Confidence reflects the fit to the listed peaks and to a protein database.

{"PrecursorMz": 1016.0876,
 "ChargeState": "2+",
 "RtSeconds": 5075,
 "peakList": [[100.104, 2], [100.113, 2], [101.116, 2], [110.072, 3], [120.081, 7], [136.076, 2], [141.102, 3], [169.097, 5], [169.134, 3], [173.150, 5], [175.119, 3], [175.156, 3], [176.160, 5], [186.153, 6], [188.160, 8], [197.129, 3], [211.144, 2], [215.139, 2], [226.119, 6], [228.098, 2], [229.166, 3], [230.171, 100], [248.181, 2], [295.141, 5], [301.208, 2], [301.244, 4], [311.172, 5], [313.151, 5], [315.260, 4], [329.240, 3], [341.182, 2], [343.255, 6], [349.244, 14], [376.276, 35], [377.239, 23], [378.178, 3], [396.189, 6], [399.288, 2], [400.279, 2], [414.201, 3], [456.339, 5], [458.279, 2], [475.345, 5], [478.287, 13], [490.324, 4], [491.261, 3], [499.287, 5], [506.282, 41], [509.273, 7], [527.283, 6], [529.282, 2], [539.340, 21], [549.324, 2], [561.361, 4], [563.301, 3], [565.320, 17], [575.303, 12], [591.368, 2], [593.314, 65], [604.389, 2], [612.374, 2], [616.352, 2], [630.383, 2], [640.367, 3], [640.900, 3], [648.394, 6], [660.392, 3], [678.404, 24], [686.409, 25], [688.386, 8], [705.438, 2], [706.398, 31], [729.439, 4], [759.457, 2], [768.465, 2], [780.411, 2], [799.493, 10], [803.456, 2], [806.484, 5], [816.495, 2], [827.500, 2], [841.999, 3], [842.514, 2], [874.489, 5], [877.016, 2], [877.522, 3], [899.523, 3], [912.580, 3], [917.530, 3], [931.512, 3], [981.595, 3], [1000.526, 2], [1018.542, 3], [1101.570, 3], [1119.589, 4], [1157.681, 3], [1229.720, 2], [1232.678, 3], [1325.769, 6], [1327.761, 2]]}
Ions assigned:
y_1 +K(+229.16)	376.28
y_2 +Y	539.34
y_3 +F	686.41
y_4 +I	799.49
y_5 +L	912.58
y_8 +GST	1157.68
y_10 +PA	1325.77
b_1 +(+229.16)-F	377.24
b_2 +E	506.28
b_3 +S	593.31
b_4 +L	706.40
b_5 +P	803.46
b_6 +A	874.49
b_7 +G	931.51
b_8 +S	1018.54
b_9 +T	1119.59
b_10 +L	1232.68
b_3-H2O	575.30
b_4-H2O	688.39
b_8-H2O	1000.53
b_9-H2O	1101.57
a_1	349.24
a_2	478.29
a_3	565.32
a_4	678.40
internal PA-CO	141.10
internal PA	169.10
internal TL-H2O	197.13
internal LP	211.14
internal TL	215.14
internal PAG	226.12
internal PAGS	313.15
internal PAGST	414.20
internal PAGSTL	527.28
imm F	120.08
imm Y	136.08
intact tag	230.17
Peptide candidates:
1) (+229.16)-FESLPAGSTLIFYK(+229.16) (prob. 99%)
PTMs: a TMT 6/10/11-plex tag on the N-terminus and a TMT 6/10/11-plex tag on K14
Elemental formula: C92[13C]8H153N17[15N]2O25
Calculated mass: 2030.1494 Da
Mass error: +5.5 ppm
Share of listed intensity explained: 72%
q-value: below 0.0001
Measured neutral mass: 2030.161 Da
Probable second peptide in the scan: (+229.16)-VETGILRPGM(+15.99)VVTFAPVNITTEVK(+229.16)/3 at m/z 1015.93, with b_2 458.28, y_2 475.35, y_3 604.39, b_4 616.35, y_4 705.44, b_5 729.44, y_5 806.48

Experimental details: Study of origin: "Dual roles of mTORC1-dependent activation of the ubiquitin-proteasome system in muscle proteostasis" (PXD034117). The sample is from Mus musculus. Sample details: material: skeletal muscle. Protein cleavage by trypsin. Analysis was carried out on Q Exactive HF.